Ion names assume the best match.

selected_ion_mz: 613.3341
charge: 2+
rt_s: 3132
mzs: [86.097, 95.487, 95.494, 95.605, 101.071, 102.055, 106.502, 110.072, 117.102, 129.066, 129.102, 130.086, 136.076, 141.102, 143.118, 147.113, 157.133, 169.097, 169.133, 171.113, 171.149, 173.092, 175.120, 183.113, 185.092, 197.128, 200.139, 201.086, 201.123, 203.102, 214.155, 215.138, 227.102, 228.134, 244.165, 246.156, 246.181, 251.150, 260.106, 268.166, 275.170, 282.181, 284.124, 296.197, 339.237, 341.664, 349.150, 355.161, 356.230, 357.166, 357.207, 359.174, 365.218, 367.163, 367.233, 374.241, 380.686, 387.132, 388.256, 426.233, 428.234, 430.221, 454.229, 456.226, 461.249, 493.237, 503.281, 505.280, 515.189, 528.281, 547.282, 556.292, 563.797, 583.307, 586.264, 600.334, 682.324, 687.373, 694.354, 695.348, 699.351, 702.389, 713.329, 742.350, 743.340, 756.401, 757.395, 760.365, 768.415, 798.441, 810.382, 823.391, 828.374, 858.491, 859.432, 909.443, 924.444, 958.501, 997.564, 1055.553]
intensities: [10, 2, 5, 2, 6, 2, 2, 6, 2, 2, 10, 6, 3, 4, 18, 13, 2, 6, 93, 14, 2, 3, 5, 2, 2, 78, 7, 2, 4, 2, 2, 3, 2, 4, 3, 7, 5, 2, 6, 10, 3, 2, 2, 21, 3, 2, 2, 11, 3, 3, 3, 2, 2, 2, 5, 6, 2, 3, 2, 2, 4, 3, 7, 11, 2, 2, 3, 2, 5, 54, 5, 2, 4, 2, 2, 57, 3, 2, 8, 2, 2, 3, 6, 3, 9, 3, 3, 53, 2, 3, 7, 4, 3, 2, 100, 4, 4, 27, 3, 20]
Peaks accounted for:
101.071	imm Q
102.055	imm E
129.102	y1-H2O
130.086	y1-NH3
141.102	int AP-CO
143.118	a2
147.113	y1
169.097	int AP
169.133	int PV-CO
171.113	b2
197.128	int PV
200.139	int QV-CO
227.102	int PE
228.134	int QV
246.181	y2
260.106	int VC[+57.0215]
268.166	b3
296.197	int PVV
339.237	a4
355.161	int PEQ
356.230	y3-H2O
359.174	int VVC[+57.0215]
367.233	b4
374.241	y3
380.686	y6²⁺
387.132	int C[+57.0215]PE
430.221	y7²⁺
454.229	int PEQV
456.226	int PVVC[+57.0215]
503.281	y4
515.189	int C[+57.0215]PEQ
528.281	y9²⁺
563.797	y10²⁺
583.307	y5-NH3
600.334	y5
682.324	int PVVC[+57.0215]PE
742.350	y6-H2O
743.340	y6-NH3
760.365	y6
859.432	y7
958.501	y8
1055.553	y9
Putative IDs:
  VAPVVC[+57.0215]PEQVK 0.99
Mods: carbamidomethylation on C6
Chemical formula: C54H92N14O16S
Theoretical neutral mass: 1224.6536 Da
Share of listed intensity explained: 80%
Cleavages seen: 10 of 10
Source protein: Protein IMPACT (Impact, O55091)
Protein positions: 189-199
Organism: Mus musculus
Measured neutral mass: 1224.654 Da
Cleavage: one end was not made by the enzyme
Order taken from the database: none

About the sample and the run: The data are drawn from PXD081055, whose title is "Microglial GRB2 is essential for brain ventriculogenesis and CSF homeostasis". The material is from Mus musculus. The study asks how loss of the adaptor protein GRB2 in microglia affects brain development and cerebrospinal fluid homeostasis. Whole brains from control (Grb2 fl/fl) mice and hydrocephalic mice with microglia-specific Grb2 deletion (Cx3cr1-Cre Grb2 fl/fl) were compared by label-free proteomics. Experimental condition: material: whole brain; genotype: wild type (Grb2 fl/fl control). Peptides were produced with trypsin as the protease. Instrument = Q Exactive Plus; fragmentation = HCD.